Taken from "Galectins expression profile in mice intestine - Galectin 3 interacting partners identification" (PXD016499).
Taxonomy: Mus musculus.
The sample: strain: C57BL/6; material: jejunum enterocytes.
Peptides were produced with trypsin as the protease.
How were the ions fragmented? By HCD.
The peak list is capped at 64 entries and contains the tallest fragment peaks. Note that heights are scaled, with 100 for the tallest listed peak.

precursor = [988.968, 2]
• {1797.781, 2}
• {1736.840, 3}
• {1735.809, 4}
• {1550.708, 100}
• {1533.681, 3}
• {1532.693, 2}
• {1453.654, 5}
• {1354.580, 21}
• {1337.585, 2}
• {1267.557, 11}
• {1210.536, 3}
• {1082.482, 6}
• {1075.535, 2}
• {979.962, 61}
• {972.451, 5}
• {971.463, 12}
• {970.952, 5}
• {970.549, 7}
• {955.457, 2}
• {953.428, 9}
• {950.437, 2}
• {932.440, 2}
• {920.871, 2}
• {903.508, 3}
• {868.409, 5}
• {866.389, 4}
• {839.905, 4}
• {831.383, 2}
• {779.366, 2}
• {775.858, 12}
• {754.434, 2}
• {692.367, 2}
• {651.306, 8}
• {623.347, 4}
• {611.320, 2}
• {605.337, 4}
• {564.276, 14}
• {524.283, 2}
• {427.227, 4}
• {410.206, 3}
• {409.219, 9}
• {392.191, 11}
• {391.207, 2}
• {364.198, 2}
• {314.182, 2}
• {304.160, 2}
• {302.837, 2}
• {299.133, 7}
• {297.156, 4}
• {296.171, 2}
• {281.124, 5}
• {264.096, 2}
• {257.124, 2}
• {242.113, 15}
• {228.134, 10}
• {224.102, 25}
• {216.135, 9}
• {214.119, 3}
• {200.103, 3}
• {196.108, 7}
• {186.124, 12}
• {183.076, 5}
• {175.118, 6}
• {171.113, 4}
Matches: {"(ac)-AQGKPVSGQESSQSPYER": "leaning"}
Precursor neutral mass: 1975.921 Da
Ion assignments:
• {1797.781, 2} n/a
• {1736.840, 3} n/a
• {1735.809, 4} y16
• {1550.708, 100} y14
• {1533.681, 3} y14-NH3
• {1532.693, 2} y14-H2O
• {1453.654, 5} y13
• {1354.580, 21} y12
• {1337.585, 2} n/a
• {1267.557, 11} y11
• {1210.536, 3} y10
• {1082.482, 6} y9
• {1075.535, 2} n/a
• {979.962, 61} prec-H2O++
• {972.451, 5} n/a
• {971.463, 12} n/a
• {970.952, 5} n/a
• {970.549, 7} n/a
• {955.457, 2} n/a
• {953.428, 9} y8
• {950.437, 2} n/a
• {932.440, 2} y17++
• {920.871, 2} n/a
• {903.508, 3} n/a
• {868.409, 5} y16++
• {866.389, 4} y7
• {839.905, 4} y15++
• {831.383, 2} y15-NH3++
• {779.366, 2} y6
• {775.858, 12} y14++
• {754.434, 2} n/a
• {692.367, 2} b7-H2O
• {651.306, 8} y5
• {623.347, 4} b6
• {611.320, 2} n/a
• {605.337, 4} b6-H2O
• {564.276, 14} y4
• {524.283, 2} b5
• {427.227, 4} b4
• {410.206, 3} b4-NH3
• {409.219, 9} b4-H2O
• {392.191, 11} n/a
• {391.207, 2} n/a
• {364.198, 2} n/a
• {314.182, 2} int QGK
• {304.160, 2} y2
• {302.837, 2} n/a
• {299.133, 7} b3
• {297.156, 4} n/a
• {296.171, 2} n/a
• {281.124, 5} b3-H2O
• {264.096, 2} n/a
• {257.124, 2} n/a
• {242.113, 15} b2
• {228.134, 10} n/a
• {224.102, 25} b2-H2O
• {216.135, 9} n/a
• {214.119, 3} a2
• {200.103, 3} n/a
• {196.108, 7} n/a
• {186.124, 12} int GK
• {183.076, 5} n/a
• {175.118, 6} y1
• {171.113, 4} n/a